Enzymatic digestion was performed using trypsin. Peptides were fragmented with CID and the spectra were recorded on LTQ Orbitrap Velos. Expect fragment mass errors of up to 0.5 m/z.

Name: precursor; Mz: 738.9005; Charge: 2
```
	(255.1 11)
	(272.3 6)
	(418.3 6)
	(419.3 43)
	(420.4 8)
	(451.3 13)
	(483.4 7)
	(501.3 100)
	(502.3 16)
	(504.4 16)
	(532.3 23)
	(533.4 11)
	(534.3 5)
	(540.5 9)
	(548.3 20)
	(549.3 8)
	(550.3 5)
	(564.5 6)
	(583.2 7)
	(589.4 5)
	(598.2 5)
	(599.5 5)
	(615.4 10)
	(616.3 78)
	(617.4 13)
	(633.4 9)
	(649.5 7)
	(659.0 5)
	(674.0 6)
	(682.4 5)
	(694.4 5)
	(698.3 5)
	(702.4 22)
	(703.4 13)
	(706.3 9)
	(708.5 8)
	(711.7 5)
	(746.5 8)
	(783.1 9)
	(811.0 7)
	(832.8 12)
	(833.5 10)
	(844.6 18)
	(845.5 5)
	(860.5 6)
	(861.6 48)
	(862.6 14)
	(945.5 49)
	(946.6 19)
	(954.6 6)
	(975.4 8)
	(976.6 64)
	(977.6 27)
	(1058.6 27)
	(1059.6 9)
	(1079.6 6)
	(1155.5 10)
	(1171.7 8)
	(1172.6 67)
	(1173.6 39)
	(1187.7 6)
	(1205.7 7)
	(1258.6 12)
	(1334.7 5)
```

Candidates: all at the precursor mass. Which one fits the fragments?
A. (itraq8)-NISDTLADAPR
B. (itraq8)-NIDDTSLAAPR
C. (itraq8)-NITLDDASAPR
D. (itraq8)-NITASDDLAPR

Best fit: C

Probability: 0.99
Identified fragments:
  501.3 y5+
  616.3 y6+
  976.6 b6+
  945.5 y9+
  861.6 b5+
  419.3 b1+
  977.6 b6+ iso1
  1058.6 y10+
  532.3 b2+
  946.6 y9+ iso1
  844.6 y8+ or b5-NH3+
  504.4 a2+
  502.3 y5+ iso1
  862.6 b5+ iso1
  617.4 y6+ iso1
  533.4 b2+ iso1
  255.1 y2-NH3+
  615.4 b3-H2O+
  633.4 b3+
  1059.6 y10+ iso1
  420.4 b1+ iso1
  746.5 b4+
  483.4 y5-H2O+
  1205.7 b9+
  272.3 y2+
  1187.7 b9-H2O+
  598.2 y6-H2O+